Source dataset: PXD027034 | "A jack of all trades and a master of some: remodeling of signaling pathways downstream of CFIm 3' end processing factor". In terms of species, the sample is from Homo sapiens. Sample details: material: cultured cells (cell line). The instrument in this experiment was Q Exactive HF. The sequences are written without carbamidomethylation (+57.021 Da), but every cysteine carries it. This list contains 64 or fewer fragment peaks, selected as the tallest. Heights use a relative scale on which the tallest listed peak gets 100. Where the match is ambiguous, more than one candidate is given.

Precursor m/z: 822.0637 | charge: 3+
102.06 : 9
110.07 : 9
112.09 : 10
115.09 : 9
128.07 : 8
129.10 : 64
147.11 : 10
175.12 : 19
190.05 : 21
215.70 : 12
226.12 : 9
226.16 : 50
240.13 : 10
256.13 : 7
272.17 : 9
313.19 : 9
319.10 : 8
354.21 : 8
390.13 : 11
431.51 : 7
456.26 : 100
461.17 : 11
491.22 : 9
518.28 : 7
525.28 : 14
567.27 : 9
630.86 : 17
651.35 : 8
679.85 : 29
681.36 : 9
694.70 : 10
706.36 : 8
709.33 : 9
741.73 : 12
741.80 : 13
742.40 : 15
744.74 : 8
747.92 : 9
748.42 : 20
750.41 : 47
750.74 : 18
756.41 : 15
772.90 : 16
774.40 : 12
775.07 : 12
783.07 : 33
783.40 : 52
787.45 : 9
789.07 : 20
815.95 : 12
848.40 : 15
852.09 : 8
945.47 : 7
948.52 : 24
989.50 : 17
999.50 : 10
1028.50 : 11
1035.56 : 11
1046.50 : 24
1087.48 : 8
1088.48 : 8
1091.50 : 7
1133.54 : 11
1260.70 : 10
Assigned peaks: no ion series assigned
Proposed peptide: unassigned
Measured neutral mass: 2463.169 Da